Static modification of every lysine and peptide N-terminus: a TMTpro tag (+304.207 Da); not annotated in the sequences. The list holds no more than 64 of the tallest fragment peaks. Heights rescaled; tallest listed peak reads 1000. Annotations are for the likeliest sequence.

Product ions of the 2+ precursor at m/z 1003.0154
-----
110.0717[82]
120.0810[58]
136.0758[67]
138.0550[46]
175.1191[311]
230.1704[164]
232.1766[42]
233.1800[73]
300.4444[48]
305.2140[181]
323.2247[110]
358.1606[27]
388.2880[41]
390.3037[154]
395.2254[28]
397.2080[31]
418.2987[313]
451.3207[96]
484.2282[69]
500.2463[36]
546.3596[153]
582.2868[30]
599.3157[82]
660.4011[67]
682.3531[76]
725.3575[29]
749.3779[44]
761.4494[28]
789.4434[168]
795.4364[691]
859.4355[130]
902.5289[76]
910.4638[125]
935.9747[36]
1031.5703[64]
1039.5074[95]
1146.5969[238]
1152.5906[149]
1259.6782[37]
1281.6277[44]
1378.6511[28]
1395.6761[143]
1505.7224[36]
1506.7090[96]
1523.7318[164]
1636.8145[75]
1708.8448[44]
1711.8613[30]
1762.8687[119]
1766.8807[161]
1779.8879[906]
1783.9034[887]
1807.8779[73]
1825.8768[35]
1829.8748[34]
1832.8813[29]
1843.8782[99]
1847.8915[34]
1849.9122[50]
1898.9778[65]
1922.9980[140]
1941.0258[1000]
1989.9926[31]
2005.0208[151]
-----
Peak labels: y1 175.12, y4 500.25, y5 599.32, y7 859.44, b1 418.30, b2 546.36, b3 660.40, b4 789.44, b5 902.53, b6 1031.57, b7 1146.60, b8 1259.68, y5-NH3 582.29, y6-CH4SO 682.35, y7-CH4SO 795.44, y8-CH4SO 910.46, y9-CH4SO 1039.51, y10-CH4SO 1152.59, y11-CH4SO 1281.63, y12-CH4SO 1395.68, y13-CH4SO 1523.73, a1 390.30, a4 761.45, p 2005.02, int. IED 358.16, tag ion 305.21
Sequence: LQNEIEDLM[+15.9949]VD[-18.0106]VER 0.55; else LQNEIEDLM[+15.9949]VDVE[-18.0106]R 0.35
Same sequence; the site is what is uncertain.
Precursor neutral mass: 2004.016 Da

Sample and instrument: The sample originates from Homo sapiens. The protease here was trypsin. The spectra were recorded on Q Exactive HF-X. Peaks come from MaxQuant's processed lists, in which most multiply charged fragments are given as 1+.